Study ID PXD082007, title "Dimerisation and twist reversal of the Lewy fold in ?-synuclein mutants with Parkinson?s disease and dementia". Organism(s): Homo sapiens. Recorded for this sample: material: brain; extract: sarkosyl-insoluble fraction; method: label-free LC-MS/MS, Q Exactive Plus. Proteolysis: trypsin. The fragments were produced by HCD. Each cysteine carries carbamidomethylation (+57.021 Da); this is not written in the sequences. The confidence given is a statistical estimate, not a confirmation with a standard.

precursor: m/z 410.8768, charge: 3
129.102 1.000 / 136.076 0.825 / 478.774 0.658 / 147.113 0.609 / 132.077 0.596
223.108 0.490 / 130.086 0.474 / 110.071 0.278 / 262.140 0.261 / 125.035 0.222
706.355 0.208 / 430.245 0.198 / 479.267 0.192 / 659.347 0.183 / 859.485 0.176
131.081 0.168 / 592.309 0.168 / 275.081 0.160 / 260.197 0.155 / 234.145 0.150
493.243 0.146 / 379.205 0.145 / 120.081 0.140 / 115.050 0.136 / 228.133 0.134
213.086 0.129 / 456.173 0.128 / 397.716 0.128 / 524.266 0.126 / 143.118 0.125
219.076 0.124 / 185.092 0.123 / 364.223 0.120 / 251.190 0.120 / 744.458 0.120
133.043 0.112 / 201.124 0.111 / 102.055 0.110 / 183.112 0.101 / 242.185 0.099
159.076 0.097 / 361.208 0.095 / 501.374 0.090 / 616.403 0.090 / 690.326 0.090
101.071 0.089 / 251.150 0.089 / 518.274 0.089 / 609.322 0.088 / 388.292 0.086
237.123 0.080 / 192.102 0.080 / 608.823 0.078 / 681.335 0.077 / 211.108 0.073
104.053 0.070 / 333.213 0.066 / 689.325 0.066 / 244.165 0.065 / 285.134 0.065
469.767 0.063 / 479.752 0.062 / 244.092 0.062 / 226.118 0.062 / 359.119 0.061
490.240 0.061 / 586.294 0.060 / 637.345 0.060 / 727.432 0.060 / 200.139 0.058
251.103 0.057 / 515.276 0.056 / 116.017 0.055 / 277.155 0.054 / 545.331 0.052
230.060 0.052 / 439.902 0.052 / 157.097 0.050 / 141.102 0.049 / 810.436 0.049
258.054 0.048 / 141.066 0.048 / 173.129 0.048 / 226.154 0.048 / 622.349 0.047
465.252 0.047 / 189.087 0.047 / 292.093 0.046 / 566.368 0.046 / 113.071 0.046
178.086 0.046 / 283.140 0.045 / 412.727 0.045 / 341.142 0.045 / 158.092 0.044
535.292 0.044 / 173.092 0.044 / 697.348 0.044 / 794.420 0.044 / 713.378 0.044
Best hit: NCPDQDLKIK 0.99
Calculated mass: 1229.6074 Da; Mass error: +0.9 ppm; Intensity explained: 36%; Cleavages seen: 8 of 9; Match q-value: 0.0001; Taxon: Homo sapiens; Order taken from the database: N1-C2
Peak identities: 101.071 [Imm-Q]; 129.102 [y1-H2O]; 130.086 [y1-NH3]; 133.043 [Imm-C(cam)]; 147.113 [y1]; 242.185 [y2-H2O]; 251.190 [y4 2+]; 258.054 [b2-NH3]; 260.197 [y2]; 275.081 [b2]; 359.119 [internal DQD]; 364.223 [y6-NH3 2+]; 388.292 [y3]; 430.245 [y7 2+]; 456.173 [internal PDQD]; 469.767 [y8-H2O 2+]; 478.774 [y8 2+]; 501.374 [y4]; 616.403 [y5]; 697.348 [internal PDQDLK]; 727.432 [y6-NH3]; 744.458 [y6]; 859.485 [y7]